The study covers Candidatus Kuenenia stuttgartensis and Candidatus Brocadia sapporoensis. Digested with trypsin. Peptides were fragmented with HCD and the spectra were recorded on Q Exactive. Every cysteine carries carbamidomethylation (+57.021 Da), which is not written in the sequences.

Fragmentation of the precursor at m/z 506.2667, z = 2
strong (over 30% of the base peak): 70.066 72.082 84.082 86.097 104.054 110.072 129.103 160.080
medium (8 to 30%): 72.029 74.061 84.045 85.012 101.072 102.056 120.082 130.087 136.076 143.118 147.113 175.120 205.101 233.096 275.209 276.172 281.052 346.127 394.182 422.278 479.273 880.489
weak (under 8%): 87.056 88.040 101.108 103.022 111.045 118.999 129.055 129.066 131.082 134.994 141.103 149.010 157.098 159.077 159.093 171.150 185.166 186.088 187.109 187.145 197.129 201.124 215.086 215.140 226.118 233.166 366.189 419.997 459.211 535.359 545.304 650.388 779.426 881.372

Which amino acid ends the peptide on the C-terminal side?
Lysine (K)

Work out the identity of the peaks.
147.113 y1+ +K | 275.209 y2+ +K | 422.278 y3+ +F | 535.359 y4+ +I | 650.388 y5+ +D | 779.426 y6+ +E | 880.489 y7+ +T | 233.096 b2+ +MT | 129.103 y1-H2O+ | 130.087 y1-NH3+ | 215.086 b2-H2O+ | 205.101 a2+ | 346.127 internal-TED | 459.211 internal-TEDI | 74.061 T immonium | 84.045 E-H2O immonium | 84.082 K-NH3 immonium | 86.097 L/I immonium | 88.040 D immonium | 101.108 K immonium | 102.056 E immonium | 104.054 M immonium | 120.082 F immonium

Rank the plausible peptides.
MTEDIFKK, 99%

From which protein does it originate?
Putative Na(+)-translocating NADH-quinone reductase subunit C (NqrC, Q1Q256, Kuenenia stuttgartiensis), residues 162 to 169.

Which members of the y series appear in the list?
y1, y2, y3, y4, y5, y6 and y7.